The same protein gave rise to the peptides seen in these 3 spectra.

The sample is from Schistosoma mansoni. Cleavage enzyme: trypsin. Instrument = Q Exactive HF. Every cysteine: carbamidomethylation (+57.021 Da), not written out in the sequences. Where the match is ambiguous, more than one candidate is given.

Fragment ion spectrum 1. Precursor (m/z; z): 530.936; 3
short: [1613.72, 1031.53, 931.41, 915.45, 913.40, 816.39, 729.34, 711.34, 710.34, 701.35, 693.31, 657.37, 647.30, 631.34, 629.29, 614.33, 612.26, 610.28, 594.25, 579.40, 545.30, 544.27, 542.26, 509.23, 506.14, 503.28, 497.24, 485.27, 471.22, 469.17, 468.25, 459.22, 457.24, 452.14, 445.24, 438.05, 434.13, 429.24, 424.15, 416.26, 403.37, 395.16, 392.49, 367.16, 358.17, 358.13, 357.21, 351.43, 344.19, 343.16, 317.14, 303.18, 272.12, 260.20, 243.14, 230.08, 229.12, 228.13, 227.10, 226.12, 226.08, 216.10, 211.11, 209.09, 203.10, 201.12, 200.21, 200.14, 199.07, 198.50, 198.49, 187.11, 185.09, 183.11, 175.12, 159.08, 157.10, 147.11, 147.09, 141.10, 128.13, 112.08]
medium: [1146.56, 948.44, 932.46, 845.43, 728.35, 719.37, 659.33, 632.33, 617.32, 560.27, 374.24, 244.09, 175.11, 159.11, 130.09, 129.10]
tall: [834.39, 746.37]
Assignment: TTNKDVSVENENLK, probability 99%
Peak annotations:
* 147.11 = y1
* 260.20 = y2
* 374.24 = y3
* 503.28 = y4
* 617.32 = y5
* 932.46 = y8
* 1031.53 = y9
* 1146.56 = y10
* 203.10 = b2
* 317.14 = b3
* 445.24 = b4
* 560.27 = b5
* 659.33 = b6
* 746.37 = b7
* 845.43 = b8
* 129.10 = y1-H2O
* 130.09 = y1-NH3
* 357.21 = y3-NH3
* 485.27 = y4-H2O
* 185.09 = b2-H2O
* 542.26 = b5-H2O
* 272.12 = b5-NH3++
* 728.35 = b7-H2O
* 729.34 = b7-NH3
* 175.11 = a2
* 631.34 = a6
* 159.11 = internal VS-CO
* 187.11 = internal VS
* 200.14 = internal NL-CO
* 201.12 = internal VE-CO
* 211.11 = internal VE-H2O
* 216.10 = internal TN
* 226.08 = internal EN-H2O
* 228.13 = internal NL
* 229.12 = internal VE
* 243.14 = internal NK
* 244.09 = internal EN
* 343.16 = internal VEN
* 344.19 = internal TNK
* 358.13 = internal NEN
* 358.17 = internal NKD
* 457.24 = internal NKDV
* 459.22 = internal TNKD
* 471.22 = internal NENL

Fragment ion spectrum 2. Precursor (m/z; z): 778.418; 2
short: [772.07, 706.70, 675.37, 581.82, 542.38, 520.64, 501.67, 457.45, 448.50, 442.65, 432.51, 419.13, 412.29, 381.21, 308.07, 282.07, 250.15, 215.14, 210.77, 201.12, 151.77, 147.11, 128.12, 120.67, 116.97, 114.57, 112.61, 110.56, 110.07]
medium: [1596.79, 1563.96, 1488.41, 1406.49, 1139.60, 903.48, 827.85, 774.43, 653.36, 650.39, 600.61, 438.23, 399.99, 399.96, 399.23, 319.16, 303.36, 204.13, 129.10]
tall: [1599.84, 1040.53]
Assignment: ITTTVHEVEKVDGK, probability 99%
Peak annotations:
* 147.11 = y1
* 204.13 = y2
* 319.16 = y3
* 675.37 = y6
* 774.43 = y7
* 903.48 = y8
* 1040.53 = y9
* 1139.60 = y10
* 215.14 = b2
* 653.36 = b6
* 129.10 = y1-H2O
* 399.23 = b4-H2O
* 110.07 = imm. H

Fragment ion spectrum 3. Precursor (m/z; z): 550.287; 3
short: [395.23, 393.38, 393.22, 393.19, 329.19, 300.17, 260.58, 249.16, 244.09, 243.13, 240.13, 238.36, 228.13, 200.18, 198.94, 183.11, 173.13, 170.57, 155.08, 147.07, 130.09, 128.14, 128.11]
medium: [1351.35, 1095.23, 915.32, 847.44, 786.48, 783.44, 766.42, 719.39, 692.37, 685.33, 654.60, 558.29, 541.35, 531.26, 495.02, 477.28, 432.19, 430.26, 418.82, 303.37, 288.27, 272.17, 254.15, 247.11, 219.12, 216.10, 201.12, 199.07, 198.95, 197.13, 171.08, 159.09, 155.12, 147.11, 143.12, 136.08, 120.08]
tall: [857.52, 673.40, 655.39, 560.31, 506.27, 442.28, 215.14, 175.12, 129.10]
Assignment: M[Oxidation]VNAVATVQNVIM[Oxidation]AR, probability 99%
Peak annotations:
* 175.12 = y1
* 393.19 = y3
* 506.27 = y4
* 719.39 = y6
* 847.44 = y7
* 247.11 = b2
* 432.19 = b4
* 531.26 = b5
* 329.19 = y3-CH4SO
* 442.28 = y4-CH4SO
* 541.35 = y5-CH4SO
* 655.39 = y6-CH4SO
* 783.44 = y7-CH4SO
* 183.11 = b2-CH4SO
* 685.33 = b7-H2O
* 219.12 = a2

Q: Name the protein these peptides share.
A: LLGL domain-containing protein (A0A5K4FD99).

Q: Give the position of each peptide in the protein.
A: MVNAVATVQNVIMAR (832-846), TTNKDVSVENENLK (1290-1303), ITTTVHEVEKVDGK (1394-1407).

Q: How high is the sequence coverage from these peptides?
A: 3%, that is 43 of 1431 residues.